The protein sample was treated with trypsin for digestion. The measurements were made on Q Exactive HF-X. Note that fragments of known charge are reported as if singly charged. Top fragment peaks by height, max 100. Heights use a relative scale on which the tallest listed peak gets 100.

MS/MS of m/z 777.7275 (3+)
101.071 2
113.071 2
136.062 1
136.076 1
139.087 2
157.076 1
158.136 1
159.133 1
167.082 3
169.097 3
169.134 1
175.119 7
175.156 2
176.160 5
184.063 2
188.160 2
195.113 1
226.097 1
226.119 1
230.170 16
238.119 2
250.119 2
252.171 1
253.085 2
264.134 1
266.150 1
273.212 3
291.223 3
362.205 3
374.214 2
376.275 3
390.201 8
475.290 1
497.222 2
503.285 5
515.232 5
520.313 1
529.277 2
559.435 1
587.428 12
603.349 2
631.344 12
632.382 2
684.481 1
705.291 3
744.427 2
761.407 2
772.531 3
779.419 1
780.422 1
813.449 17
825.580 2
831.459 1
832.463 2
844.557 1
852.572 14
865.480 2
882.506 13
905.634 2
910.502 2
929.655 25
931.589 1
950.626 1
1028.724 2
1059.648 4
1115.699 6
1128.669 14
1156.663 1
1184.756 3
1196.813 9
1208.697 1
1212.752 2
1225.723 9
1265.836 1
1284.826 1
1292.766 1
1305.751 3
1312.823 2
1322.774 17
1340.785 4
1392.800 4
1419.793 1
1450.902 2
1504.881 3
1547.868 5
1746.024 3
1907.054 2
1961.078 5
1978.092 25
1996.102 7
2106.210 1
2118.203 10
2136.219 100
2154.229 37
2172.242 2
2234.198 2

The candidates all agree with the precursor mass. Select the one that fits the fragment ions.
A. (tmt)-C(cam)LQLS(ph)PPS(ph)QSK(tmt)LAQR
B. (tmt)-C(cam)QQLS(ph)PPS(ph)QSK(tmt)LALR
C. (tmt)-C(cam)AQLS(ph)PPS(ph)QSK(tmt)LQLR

A, namely (tmt)-C(cam)LQLS(ph)PPS(ph)QSK(tmt)LAQR.

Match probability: 99%
Peak identities: 175.12 is y1 | 374.21 is y3 | 844.56 is y5 | 931.59 is y6 | 1059.65 is y7 | 390.20 is b1 | 503.29 is b2 | 631.34 is b3 | 744.43 is b4 | 1128.67 is y8-H3PO4 | 1225.72 is y9-H3PO4 | 1322.77 is y10-H3PO4 | 813.45 is b5-H3PO4 | 910.50 is b6-H3PO4 | 362.21 is a1 | 475.29 is a2 | 603.35 is a3 | 101.07 is immonium Q | 230.17 is cleaved tag